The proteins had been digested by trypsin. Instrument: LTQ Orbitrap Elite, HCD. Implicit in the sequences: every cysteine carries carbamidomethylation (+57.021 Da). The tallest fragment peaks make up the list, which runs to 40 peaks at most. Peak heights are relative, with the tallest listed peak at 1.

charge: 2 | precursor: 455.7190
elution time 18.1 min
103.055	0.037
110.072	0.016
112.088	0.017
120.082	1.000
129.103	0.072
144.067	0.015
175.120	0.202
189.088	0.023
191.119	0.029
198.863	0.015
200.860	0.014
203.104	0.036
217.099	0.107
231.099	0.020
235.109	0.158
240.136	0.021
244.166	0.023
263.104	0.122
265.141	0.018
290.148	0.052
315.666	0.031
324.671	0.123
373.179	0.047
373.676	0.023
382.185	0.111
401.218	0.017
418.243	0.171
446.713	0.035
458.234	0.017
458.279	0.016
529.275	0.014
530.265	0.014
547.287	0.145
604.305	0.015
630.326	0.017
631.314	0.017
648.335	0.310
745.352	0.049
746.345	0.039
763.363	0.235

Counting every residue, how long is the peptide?
It has 7 residues.

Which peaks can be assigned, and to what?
{"immonium F": 120.082, "y5+": 648.335, "y6+": 763.363, "y1+": 175.120, "y3+": 418.243, "a2+": 235.109, "y4+": 547.287, "y5++": 324.671, "b2+": 263.104, "y6++": 382.185, "y2+": 290.148, "y6-H2O+": 745.352, "y6-H2O++": 373.179, "int TE-CO": 203.104, "parent-H2O++": 446.713, "y5-H2O++": 315.666, "y6-NH3++": 373.676, "int TE": 231.099, "y4-H2O++": 265.141, "y3-NH3+": 401.218, "y5-H2O+": 630.326, "y5-NH3+": 631.314, "immonium R-NH3": 112.088, "y4-NH3+": 530.265, "y4-H2O+": 529.275}

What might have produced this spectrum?
FDTEKDR, probability 99%

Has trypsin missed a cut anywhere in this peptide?
n = 1; after K5.

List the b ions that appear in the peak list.
b2.

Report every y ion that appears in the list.
y1, y2, y3, y4, y5 and y6.